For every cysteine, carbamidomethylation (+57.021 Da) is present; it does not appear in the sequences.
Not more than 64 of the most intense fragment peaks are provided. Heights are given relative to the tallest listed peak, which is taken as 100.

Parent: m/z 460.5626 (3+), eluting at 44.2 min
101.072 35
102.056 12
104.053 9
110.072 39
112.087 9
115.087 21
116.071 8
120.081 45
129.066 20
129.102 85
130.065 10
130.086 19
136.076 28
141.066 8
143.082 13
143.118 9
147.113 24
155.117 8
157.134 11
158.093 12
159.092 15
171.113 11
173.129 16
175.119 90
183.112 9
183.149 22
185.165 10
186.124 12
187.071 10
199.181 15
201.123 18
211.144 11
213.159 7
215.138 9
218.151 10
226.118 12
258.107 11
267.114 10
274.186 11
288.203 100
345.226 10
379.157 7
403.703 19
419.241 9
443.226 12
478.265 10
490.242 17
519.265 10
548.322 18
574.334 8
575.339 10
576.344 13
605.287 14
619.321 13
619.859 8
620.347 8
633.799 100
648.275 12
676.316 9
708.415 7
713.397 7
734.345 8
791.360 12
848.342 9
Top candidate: IGGDRFDAEIMR, 99%
Modifications: none; Calculated monoisotopic mass: 1378.6663 Da; Mass error: -0.3 ppm; Intensity explained: 31%; Backbone bonds with an ion: 7 of 11; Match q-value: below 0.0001; Protein: Heat shock protein, Hsp70 family (MXAN_0858, Q1DE04)
Explained peaks:
101.072 35 ?
102.056 12 immonium E
104.053 9 immonium M
110.072 39 ?
112.087 9 immonium R-NH3
115.087 21 ?
116.071 8 ?
120.081 45 immonium F
129.066 20 ?
129.102 85 ?
130.065 10 ?
130.086 19 ?
136.076 28 ?
141.066 8 ?
143.082 13 ?
143.118 9 a2
147.113 24 ?
155.117 8 ?
157.134 11 ?
158.093 12 y1-NH3
159.092 15 ?
171.113 11 b2
173.129 16 ?
175.119 90 y1
183.112 9 ?
183.149 22 ?
185.165 10 ?
186.124 12 ?
187.071 10 ?
199.181 15 ?
201.123 18 ?
211.144 11 ?
213.159 7 ?
215.138 9 ?
218.151 10 ?
226.118 12 ?
258.107 11 ?
267.114 10 ?
274.186 11 ?
288.203 100 ?
345.226 10 ?
379.157 7 ?
403.703 19 ?
419.241 9 y3
443.226 12 ?
478.265 10 ?
490.242 17 RFDA internal
519.265 10 y8^2
548.322 18 ?
574.334 8 ?
575.339 10 ?
576.344 13 ?
605.287 14 y10^2
619.321 13 y5
619.859 8 ?
620.347 8 ?
633.799 100 y11^2
648.275 12 ?
676.316 9 ?
708.415 7 ?
713.397 7 ?
734.345 8 y6
791.360 12 ?
848.342 9 ?

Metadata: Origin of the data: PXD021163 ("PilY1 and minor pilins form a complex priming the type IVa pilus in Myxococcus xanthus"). Species: Myxococcus xanthus DK 1622. Recorded for this sample: strain: DK1622 derivative. Protein digestion was performed with trypsin. The mass spectrometer used for acquisition was Q Exactive.